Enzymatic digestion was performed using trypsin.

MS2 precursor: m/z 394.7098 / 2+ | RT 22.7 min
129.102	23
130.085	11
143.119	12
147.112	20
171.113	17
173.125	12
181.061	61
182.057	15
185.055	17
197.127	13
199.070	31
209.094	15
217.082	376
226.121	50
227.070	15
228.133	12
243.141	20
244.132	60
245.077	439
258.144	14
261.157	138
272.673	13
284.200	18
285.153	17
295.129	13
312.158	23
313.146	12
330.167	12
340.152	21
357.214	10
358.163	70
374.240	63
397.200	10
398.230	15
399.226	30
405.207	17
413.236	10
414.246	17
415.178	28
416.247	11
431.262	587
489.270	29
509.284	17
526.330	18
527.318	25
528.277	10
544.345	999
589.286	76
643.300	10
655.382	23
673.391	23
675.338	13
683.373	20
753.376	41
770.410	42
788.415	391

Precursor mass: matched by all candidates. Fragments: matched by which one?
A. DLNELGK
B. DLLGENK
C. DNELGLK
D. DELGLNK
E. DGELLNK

Final answer: D, DELGLNK.

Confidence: confident, 99%
Interpreted peaks: 129.102 is y1-18, 130.085 is y1-17, 143.119 is internal-LG-28, 147.112 is y1, 171.113 is internal-LG, 217.082 is a2, 227.070 is b2-18, 228.133 is internal-LN, 244.132 is y2-17, 245.077 is b2, 261.157 is y2, 272.673 is y5^2, 284.200 is internal-LGL, 330.167 is a3, 340.152 is b3-18, 357.214 is y3-17, 358.163 is b3, 374.240 is y3, 415.178 is b4, 431.262 is y4, 527.318 is y5-17, 528.277 is b5, 544.345 is y5, 655.382 is y6-18, 673.391 is y6, 788.415 is precursor